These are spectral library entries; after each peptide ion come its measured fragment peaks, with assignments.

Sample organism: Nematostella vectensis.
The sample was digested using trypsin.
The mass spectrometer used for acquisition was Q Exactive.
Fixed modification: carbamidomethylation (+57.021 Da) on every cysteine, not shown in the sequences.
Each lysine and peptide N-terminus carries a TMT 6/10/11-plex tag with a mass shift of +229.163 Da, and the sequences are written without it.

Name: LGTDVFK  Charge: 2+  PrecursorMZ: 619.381
100.103/1  110.071/3  158.135/4  175.118/1  175.155/1  176.159/12
188.159/7  218.149/1  227.102/1  229.165/2  230.169/77(cleaved tag)  248.179/2
301.242/2  315.258/14(a1)  329.237/2  330.268/1  343.253/23(b1)  366.214/2
376.274/27(y1)  400.274/8(b2)  457.294/1  465.283/1  473.325/3(a3)  489.359/3
496.300/2  501.322/5(b3)  519.331/2  523.342/17(y2)  540.816/1  544.365/1
587.426/1  588.363/2  597.366/7  598.342/1(b4-H2O)  609.847/2  610.377/11(parent-H2O++)
613.368/4  616.348/43(b4)  622.410/30(y3)  636.424/2  687.421/2(a5)  715.415/13(b5)
731.387/3  737.435/8(y4)  738.376/2  834.487/3(a6)  835.540/2  838.484/6(y5)
848.988/5  849.485/10  862.480/10(b6)  863.525/5  863.534/3  877.494/1(y6-H2O)
880.493/6  895.504/32(y6)  923.493/2  963.598/2  967.544/1  990.577/1
992.594/5  1008.588/14  1036.592/2  1044.595/2  1050.597/1  1061.617/1
1062.604/10  1079.625/25  1080.623/100  1124.667/4
Probability: 0.99

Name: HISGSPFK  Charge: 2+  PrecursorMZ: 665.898
100.103/2  110.071/7(immonium H)  120.081/2(immonium F)  133.043/2  136.075/2  140.047/2
158.092/1  158.136/7  164.081/1  173.128/1(int(IS-CO))  175.118/4  176.159/23
180.076/2  188.159/10  192.076/3  201.123/2(int(IS))  209.102/2  223.154/2
229.166/2  230.169/100(cleaved tag)  247.195/1  248.180/5  251.149/1  272.160/1
273.211/1  313.243/1  314.656/1  339.233/20(a1)  344.212/2  349.243/1
366.244/1  367.228/71(b1)  376.274/25(y1)  436.322/1  447.311/1  452.316/6(a2)
460.224/4  462.270/2  473.329/2  480.312/31(b2)  523.342/4(y2)  533.327/1
536.305/1  539.348/2(a3)  547.254/1  549.336/2(b3-H2O)  551.315/2  553.274/1
567.343/11(b3)  602.384/1(y3-H2O)  606.354/1(b4-H2O)  620.394/41(y3)  624.365/9(b4)  642.892/2
650.890/3  656.841/1  656.890/7(parent-H2O++)  683.401/8(a5)  693.385/4(b5-H2O)  694.351/3
707.426/9(y4)  711.395/16(b5)  746.442/2(y5-H2O)  764.447/16(y5)  806.438/2  817.456/2
818.436/1  833.468/3(y6-H2O)  851.479/51(y6)  927.519/3(a7)  944.496/2  946.561/3(y7-H2O)
955.518/5(b7)  964.563/36(y7)  973.530/4  1014.529/1  1016.525/2  1083.611/2
1101.622/16  1109.462/3  1137.623/1  1154.652/4  1172.660/39  1266.588/11
Probability: 0.99

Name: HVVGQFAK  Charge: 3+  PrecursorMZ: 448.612
100.103/1  101.071/17(immonium Q)  102.055/2  103.054/1  110.071/36(immonium H)  116.016/3
120.080/61(immonium F)  133.043/26  136.075/19  141.065/3  156.076/1  157.097/3(int(VG))
158.135/1  169.060/6  171.148/2(int(VV-CO))  174.123/3  176.159/12  186.086/11(int(GQ))
188.159/3  191.117/5(int(FA-CO))  199.143/1(int(VV))  219.112/2(int(FA))  219.146/2  229.166/2
230.128/2  230.169/53(cleaved tag)  231.112/8  247.196/2  248.138/1  248.180/7
271.106/1  279.079/1  285.154/2(int(VGQ))  288.133/4  296.105/6  301.205/2
313.242/1  316.128/2  318.703/3  319.139/2  331.252/2  339.233/12(a1)
359.170/1  359.247/2(y1-NH3)  365.237/5  367.228/100(b1)  375.271/2  376.274/74(y1)
386.259/1  393.232/17  400.273/1  433.295/2  438.301/13(a2)  446.309/3
463.306/2  465.288/2  466.296/80(b2)  489.358/16  493.784/1  499.345/2
501.321/1  502.295/19  530.290/22  537.369/21(a3)  539.348/2  547.316/5
557.831/1  565.363/29(b3)  572.395/3  593.344/2  593.849/8  594.380/37(y3)
599.311/5  622.384/25(b4)  639.411/22  652.419/5  659.331/4  662.325/7
685.478/2  690.321/5  704.425/4(y4-H2O)  705.411/5(y4-NH3)  722.447/11(a5)  738.388/1
739.431/2  744.420/4  750.443/18(b5)  762.432/9(y5-NH3)  774.472/7  779.457/9(y5)
788.448/1  825.387/1  852.490/1  895.512/3  911.532/4  940.540/1
996.620/1  1024.617/1  1029.562/2  1168.672/1
Probability: 0.95